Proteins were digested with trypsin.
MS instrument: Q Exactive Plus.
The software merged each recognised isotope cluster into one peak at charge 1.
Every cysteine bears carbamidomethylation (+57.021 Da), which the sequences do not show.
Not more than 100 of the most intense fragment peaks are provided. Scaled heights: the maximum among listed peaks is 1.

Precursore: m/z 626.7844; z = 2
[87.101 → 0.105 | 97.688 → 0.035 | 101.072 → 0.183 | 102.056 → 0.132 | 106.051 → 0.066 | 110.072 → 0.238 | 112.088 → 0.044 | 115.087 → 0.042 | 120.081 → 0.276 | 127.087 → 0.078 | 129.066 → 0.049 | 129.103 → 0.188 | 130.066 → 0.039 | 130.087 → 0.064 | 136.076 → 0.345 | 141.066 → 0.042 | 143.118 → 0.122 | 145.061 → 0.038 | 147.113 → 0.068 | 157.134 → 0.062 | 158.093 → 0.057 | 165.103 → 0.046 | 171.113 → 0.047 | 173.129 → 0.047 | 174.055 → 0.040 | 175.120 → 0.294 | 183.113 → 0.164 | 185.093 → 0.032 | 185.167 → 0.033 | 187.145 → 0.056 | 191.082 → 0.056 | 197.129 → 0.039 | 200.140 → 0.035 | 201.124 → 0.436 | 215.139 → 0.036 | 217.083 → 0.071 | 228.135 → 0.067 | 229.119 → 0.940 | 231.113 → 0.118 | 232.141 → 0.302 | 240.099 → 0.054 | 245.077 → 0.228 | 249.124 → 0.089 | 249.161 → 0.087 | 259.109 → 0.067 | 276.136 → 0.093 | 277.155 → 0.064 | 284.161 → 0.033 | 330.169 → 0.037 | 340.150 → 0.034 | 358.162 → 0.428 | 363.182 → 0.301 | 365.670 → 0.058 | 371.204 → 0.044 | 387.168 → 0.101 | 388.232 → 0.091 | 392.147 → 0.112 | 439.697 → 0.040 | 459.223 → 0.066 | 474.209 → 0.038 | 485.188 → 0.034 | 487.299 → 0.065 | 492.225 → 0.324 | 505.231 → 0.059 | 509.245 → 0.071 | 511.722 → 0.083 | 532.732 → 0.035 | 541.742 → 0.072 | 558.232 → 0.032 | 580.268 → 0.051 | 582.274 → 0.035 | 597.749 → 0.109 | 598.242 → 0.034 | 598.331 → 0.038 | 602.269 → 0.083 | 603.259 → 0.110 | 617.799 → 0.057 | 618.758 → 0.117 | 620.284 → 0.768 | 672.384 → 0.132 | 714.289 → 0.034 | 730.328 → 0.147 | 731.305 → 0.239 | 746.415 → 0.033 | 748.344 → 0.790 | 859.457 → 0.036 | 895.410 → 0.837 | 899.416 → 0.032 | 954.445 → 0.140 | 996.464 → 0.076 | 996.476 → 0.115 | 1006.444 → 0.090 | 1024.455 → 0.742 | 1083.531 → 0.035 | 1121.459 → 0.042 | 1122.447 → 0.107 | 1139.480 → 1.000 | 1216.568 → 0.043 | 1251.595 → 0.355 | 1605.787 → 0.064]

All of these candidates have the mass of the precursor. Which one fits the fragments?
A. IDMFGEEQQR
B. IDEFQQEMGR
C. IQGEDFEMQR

IDEFQQEMGR, labeled B.

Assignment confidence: 99%
Fragment matches: Q immonium at 101.072, E immonium at 102.056, R-NH3 immonium at 112.088, F immonium at 120.081, y1-NH3 at 158.093, y1 at 175.120, a2 at 201.124, DE-CO internal at 217.083, b2 at 229.119, y2 at 232.141, DE internal at 245.077, FQ internal at 276.136, a3 at 330.169, b3-H2O at 340.150, b3 at 358.162, y3 at 363.182, y6-H2O^2 at 365.670, DEF internal at 392.147, y7-NH3^2 at 439.697, y4-H2O at 474.209, y4 at 492.225, b4 at 505.231, y5-H2O at 602.269, y5-NH3 at 603.259, y5 at 620.284, y6-H2O at 730.328, y6 at 748.344, y7 at 895.410, y8-H2O at 1006.444, y8 at 1024.455, y9-NH3 at 1122.447, y9 at 1139.480